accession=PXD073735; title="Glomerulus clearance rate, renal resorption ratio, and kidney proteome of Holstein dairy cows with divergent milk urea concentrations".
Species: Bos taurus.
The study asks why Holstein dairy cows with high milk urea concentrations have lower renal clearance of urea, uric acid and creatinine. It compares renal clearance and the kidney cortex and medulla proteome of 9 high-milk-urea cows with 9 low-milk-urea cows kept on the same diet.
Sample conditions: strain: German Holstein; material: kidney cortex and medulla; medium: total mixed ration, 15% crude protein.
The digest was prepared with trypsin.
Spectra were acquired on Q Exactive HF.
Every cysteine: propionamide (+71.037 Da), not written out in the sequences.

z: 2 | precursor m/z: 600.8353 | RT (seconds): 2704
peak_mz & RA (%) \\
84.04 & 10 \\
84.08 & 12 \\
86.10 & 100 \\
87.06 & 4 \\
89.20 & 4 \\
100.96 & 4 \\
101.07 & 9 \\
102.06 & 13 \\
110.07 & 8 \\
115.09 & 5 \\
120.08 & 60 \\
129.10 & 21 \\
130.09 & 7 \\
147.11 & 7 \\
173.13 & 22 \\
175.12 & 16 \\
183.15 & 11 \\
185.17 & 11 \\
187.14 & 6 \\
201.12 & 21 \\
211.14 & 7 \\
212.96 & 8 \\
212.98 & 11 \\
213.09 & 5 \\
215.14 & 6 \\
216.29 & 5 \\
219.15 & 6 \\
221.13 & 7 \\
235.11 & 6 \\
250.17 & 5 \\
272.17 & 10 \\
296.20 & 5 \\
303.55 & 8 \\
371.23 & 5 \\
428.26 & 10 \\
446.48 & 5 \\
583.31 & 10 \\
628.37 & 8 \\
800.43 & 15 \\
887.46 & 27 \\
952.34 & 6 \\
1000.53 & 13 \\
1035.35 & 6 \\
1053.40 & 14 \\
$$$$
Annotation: 175.12 y1 | 371.23 y3 | 428.26 y4 | 628.37 y6 | 800.43 y8 | 887.46 y9 | 1000.53 y10 | 201.12 b2 | 296.20 b3-H2O | 173.13 a2 | 86.10 imm. L/I
Best candidate: LSLSGDTVGPVR
Est. probability: 99%
PTMs: none
Elemental formula: C51H89N15O18
Calculated monoisotopic mass: 1199.6510 Da
Precursor mass error: +4.2 ppm
Intensity explained: 44%
Protein: F-box/LRR-repeat protein 8 (FBXL8, Q08DG4)
Location: 282-293
Organism: Bos taurus
Precursor neutral mass: 1199.656 Da